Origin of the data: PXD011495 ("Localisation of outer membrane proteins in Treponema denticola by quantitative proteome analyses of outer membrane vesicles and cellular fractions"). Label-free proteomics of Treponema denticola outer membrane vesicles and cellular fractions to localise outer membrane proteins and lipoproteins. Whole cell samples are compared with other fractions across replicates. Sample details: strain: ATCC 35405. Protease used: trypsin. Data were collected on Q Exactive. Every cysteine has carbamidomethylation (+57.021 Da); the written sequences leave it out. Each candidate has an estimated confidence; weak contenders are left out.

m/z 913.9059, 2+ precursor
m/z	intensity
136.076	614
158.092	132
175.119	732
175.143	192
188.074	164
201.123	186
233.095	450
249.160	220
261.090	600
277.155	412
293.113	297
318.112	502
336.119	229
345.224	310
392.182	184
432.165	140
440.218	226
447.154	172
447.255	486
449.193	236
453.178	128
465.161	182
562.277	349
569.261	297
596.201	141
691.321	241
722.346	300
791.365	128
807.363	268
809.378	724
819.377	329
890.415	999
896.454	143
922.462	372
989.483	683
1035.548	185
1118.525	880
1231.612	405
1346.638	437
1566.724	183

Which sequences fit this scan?
- MEGYDIEVAQELCNR, 99%

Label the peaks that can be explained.
m/z 136.08: imm(Y)
m/z 158.09: y1-NH3
m/z 175.12: y1
m/z 233.10: a2
m/z 261.09: b2
m/z 318.11: b3
m/z 336.12: internal GYD
m/z 392.18: internal YDI
m/z 432.17: y3-NH3
m/z 449.19: y3
m/z 465.16: internal EGYD
m/z 562.28: y4
m/z 596.20: b5
m/z 691.32: y5
m/z 819.38: y6
m/z 890.42: y7
m/z 989.48: y8
m/z 1118.53: y9
m/z 1231.61: y10
m/z 1346.64: y11
m/z 1566.72: y13